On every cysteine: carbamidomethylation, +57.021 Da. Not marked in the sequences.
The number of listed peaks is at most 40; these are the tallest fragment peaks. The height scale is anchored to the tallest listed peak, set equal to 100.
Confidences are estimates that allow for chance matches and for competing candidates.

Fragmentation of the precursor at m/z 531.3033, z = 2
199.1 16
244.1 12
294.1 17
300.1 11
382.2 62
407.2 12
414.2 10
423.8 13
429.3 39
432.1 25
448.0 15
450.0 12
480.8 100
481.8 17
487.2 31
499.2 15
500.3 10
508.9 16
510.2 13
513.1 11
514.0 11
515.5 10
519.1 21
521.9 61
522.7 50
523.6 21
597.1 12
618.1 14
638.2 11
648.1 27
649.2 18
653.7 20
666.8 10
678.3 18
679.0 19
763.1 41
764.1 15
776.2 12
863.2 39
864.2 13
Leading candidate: TPSQIQIFK (99%)
Modifications: none | Calculated monoisotopic mass: 1060.5917 Da | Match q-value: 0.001 | Precursor neutral mass: 1060.592 Da
Interpreted peaks:
199.1 16 b2
244.1 12 n/a
294.1 17 y2
300.1 11 n/a
382.2 62 n/a
407.2 12 y3
414.2 10 b4
423.8 13 n/a
429.3 39 n/a
432.1 25 y7++
448.0 15 n/a
450.0 12 n/a
480.8 100 y8++
481.8 17 n/a
487.2 31 n/a
499.2 15 n/a
500.3 10 n/a
508.9 16 n/a
510.2 13 b5-NH3
513.1 11 n/a
514.0 11 n/a
515.5 10 n/a
519.1 21 n/a
521.9 61 parent-H2O++
522.7 50 n/a
523.6 21 n/a
597.1 12 n/a
618.1 14 n/a
638.2 11 b6-NH3
648.1 27 y5
649.2 18 n/a
653.7 20 n/a
666.8 10 n/a
678.3 18 n/a
679.0 19 n/a
763.1 41 n/a
764.1 15 n/a
776.2 12 y6
863.2 39 y7
864.2 13 y7 13C

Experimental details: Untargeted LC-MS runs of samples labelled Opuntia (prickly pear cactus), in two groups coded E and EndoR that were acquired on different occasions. For digestion, trypsin was used. Fragmented using CID. Fragments were measured at unit resolution, so match them within 0.5 m/z.